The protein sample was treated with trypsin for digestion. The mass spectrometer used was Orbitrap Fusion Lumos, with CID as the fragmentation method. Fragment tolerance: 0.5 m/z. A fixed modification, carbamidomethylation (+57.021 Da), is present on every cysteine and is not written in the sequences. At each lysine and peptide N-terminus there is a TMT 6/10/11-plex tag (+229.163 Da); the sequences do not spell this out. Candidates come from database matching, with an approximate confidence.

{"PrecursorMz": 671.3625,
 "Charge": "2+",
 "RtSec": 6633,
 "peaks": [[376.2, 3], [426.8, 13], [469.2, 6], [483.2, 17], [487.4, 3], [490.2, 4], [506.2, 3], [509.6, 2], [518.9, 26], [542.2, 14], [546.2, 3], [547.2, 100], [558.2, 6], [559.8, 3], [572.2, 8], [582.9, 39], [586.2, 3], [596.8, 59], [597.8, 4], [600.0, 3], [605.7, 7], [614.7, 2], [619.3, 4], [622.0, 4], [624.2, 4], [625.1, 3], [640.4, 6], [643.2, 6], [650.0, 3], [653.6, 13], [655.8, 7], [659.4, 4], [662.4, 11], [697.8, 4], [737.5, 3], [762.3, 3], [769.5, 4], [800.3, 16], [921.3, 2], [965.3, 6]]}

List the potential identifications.
WAHLDIAGVM, almost certain

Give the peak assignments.
490.2 is y5, 624.2 is b3, 426.8 is b5 2+, 483.2 is b6 2+, 518.9 is b7 2+, 547.2 is b8 2+, 596.8 is b9 2+, 469.2 is b2-H2O, 662.4 is p-H2O 2+

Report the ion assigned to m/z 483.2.
Identity of m/z 483.2: b6 2+ - the first 6 residues (WAHLDI), charge 2+.

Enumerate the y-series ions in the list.
y5.

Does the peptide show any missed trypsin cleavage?
Count: 0.